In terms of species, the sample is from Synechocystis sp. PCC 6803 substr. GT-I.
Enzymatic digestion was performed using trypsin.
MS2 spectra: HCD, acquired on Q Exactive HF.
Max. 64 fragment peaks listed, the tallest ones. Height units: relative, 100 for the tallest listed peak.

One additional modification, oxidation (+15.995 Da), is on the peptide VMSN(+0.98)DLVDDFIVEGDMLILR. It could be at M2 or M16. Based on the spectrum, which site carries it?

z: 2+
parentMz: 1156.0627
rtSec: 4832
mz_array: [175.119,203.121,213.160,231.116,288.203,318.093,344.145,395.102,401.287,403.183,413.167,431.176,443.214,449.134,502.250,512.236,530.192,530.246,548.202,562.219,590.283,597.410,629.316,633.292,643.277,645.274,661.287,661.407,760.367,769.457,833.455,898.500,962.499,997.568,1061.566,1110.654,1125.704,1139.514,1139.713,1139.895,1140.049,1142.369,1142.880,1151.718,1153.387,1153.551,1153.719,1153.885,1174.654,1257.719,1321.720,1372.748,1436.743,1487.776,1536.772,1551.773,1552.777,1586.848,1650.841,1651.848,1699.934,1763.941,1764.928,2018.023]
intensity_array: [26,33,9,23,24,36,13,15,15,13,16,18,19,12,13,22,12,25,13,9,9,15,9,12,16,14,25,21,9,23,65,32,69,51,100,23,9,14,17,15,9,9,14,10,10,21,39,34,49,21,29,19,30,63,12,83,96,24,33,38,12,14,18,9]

VMSN(+0.98)DLVDDFIVEGDM(+15.99)LILR, with M16 as the site. Looking at y8 at 962.499, y9 at 1061.566 and y13 at 1551.773, the match is with M16, not with M2.

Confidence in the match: 95%
Marked peaks: {"y1": 175.119, "a2": 203.121, "int(LV)": 213.160, "b2": 231.116, "y2": 288.203, "int(SN(+0.98)D)": 318.093, "int(N(+0.98)DL)": 344.145, "y3": 401.287, "int(SN(+0.98)DL)": 431.176, "int(N(+0.98)DLV)": 443.214, "int(MSN(+0.98)D)": 449.134, "b5-H2O": 530.192, "b5": 548.202, "y5-CH4SO": 597.410, "a6": 633.292, "b6-H2O": 643.277, "b6": 661.287, "y5": 661.407, "y7-CH4SO": 769.457, "y7": 833.455, "y8-CH4SO": 898.500, "y8": 962.499, "y9-CH4SO": 997.568, "y9": 1061.566, "y10-CH4SO": 1110.654, "y10": 1174.654, "y11-CH4SO": 1257.719, "y11": 1321.720, "y12-CH4SO": 1372.748, "y12": 1436.743, "y13-CH4SO": 1487.776, "y13": 1551.773, "y13 M+1": 1552.777, "y14-CH4SO": 1586.848, "y14": 1650.841, "y14 M+1": 1651.848, "y15-CH4SO": 1699.934, "y15": 1763.941}